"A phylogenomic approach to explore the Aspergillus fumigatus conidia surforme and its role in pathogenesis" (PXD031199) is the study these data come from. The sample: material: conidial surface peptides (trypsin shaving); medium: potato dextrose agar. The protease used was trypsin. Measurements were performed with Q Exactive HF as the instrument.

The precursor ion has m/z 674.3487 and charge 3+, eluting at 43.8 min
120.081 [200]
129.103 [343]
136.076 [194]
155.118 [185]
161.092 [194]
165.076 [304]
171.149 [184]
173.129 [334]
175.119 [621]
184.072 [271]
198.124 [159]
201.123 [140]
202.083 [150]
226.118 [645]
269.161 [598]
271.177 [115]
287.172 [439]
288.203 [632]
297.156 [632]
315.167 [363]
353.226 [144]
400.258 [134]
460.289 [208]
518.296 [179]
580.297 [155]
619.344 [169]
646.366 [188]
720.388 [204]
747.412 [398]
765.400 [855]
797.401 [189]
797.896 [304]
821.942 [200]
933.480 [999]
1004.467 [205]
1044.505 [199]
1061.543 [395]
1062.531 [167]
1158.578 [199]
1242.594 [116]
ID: GGSIIPVRSESAM[Oxidation]TTTELR
Reliability: good, 90%
PTMs: oxidation on M13 | Formula: C83H145N25O31S | Calculated monoisotopic mass: 2020.0259 Da | Explained intensity: 42% | Backbone bonds with an ion: 8 of 18 | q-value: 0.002 | Source protein: Probable alpha/beta-glucosidase agdC (agdC, Q4WRH9) | Observed mass: 2020.024 Da | Order not shown by the fragments: G1-S3, P6-M13, T16-E17
Assignments:
* 175.119 = y1+
* 288.203 = y2+
* 518.296 = y4+
* 619.344 = y5+
* 720.388 = y6+
* 797.401 = y14++
* 202.083 = b3+
* 315.167 = b4+
* 271.177 = y2-NH3+
* 765.400 = y14-CH4SO++
* 184.072 = b3-H2O+
* 297.156 = b4-H2O+
* 287.172 = a4+
* 797.896 = y14++ isotope